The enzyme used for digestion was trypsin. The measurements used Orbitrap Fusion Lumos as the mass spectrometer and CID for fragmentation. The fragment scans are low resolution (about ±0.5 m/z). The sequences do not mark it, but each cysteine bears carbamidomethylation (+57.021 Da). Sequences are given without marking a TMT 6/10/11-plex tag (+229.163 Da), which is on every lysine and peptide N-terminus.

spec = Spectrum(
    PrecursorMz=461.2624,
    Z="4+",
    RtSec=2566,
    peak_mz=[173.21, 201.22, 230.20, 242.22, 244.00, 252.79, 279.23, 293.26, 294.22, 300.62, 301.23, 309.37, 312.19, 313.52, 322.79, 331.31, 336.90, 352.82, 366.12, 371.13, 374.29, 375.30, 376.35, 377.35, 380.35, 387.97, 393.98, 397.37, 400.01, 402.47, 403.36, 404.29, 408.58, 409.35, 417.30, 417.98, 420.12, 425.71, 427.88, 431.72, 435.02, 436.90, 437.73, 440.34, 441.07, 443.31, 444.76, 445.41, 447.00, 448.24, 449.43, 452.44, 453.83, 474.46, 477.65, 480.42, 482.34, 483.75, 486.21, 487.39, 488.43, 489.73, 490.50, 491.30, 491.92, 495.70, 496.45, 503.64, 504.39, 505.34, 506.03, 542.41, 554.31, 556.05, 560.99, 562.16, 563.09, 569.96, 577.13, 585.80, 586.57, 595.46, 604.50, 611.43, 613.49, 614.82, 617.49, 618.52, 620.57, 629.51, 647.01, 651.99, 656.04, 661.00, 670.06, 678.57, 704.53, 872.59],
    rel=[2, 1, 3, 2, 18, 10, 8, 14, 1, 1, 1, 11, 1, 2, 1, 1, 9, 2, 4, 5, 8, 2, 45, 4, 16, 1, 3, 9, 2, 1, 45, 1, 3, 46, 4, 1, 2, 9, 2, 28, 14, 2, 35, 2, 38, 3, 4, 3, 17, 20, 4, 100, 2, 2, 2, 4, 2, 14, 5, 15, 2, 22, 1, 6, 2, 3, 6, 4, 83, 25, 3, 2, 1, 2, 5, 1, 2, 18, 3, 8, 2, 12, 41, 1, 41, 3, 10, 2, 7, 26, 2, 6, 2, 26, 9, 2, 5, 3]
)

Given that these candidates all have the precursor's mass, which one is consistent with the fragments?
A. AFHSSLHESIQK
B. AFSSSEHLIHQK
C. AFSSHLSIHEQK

A, sequence AFHSSLHESIQK. Number of matched b and y ions: 26 for A, 11 for B and 15 for C.

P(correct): 99%
Peak labels:
- y2, 504.39
- b9+++, 409.35
- y1, 376.35
- b9-H2O++, 604.50
- b9++, 613.49
- b10-H2O++, 661.00
- y9++, 629.51
- b11+++, 489.73
- b2, 448.24
- b8++, 569.96
- b5++ or b8+++, 380.35
- y2-NH3, 487.39
- b3++, 293.26
- y3++, 309.37
- y3, 617.49
- y2++, 252.79
- b10++, 670.06
- b4++, 336.90
- y8++, 585.80
- y4, 704.53
- y1 isotope, 377.35
- b2 isotope, 449.43
- b6, 872.59
- y2-NH3 isotope, 488.43
- y3 isotope, 618.52